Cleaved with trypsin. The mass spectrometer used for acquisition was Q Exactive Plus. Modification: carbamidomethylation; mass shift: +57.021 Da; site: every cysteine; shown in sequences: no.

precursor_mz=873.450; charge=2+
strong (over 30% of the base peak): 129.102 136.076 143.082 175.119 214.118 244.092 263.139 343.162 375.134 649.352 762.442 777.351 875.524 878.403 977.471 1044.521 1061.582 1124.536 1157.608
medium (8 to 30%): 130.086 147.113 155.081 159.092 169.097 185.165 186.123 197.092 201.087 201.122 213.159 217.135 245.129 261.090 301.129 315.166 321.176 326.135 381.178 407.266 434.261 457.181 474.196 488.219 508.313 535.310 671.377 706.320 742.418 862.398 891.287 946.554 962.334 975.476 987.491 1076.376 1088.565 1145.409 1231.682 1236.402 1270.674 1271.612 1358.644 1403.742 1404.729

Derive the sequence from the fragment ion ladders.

The uncharged mass of the precursor at m/z 873.450 (2+) is 1744.885 Da.

From a start of water plus a proton (19.018), the y ions read from the C-terminal end:
y1 147.113: +128.095 = K
y3 321.176: +174.063 = maybe S + S
y4 434.261: +113.085 = L/I
y5 535.310: +101.049 = T
y6 649.352: +114.042 = N
y7 762.442: +113.090 = L/I
y8 875.524: +113.082 = L/I
y9 946.554: +71.030 = A
y10 1061.582: +115.028 = D
y12 1231.682: +170.100 = maybe A + V, or G + L/I; order not shown
y14 1403.742: +172.060 = maybe D + G; order not shown
Subtract the last y ion from the whole peptide (MH+): 342.15 = a gap (residues unknown)

Here is the b series, read from the N-terminus and starting from a proton (1.007):
b2 143.082: +142.075 = maybe A + A
b3 214.118: +71.036 = A
b4 343.162: +129.044 = E

The steps fix (142.075 Da)AE(172.060 Da)(170.100 Da)DALLNTL(174.063 Da)K, where a mass stands for residues that they leave open. L is written for L/I.

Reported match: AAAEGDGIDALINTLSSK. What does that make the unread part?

AA accounts for the 142.075 gap (calc. 142.074).
GD accounts for the 172.060 gap (calc. 172.048).
GI accounts for the 170.100 gap (calc. 170.106).
SS accounts for the 174.063 gap (calc. 174.064).
Calculated mass 1744.884 Da; observed 1744.885 Da.

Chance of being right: 99%
Peak identities: 147.113: y1; 321.176: y3; 434.261: y4; 535.310: y5; 649.352: y6; 762.442: y7; 875.524: y8; 946.554: y9; 1061.582: y10; 1231.682: y12; 1403.742: y14; 143.082: b2; 214.118: b3; 343.162: b4; 129.102: y1-H2O; 130.086: y1-NH3; 186.123: a3; 315.166: a4
Probable second peptide in the scan: VNEMIIGGGMAYTFLK, 2+, precursor 872.44. Ions: 407.266: y3; 508.313: y4; 671.377: y5; 742.418: y6; 987.491: y9; 1044.521: y10; 1157.608: y11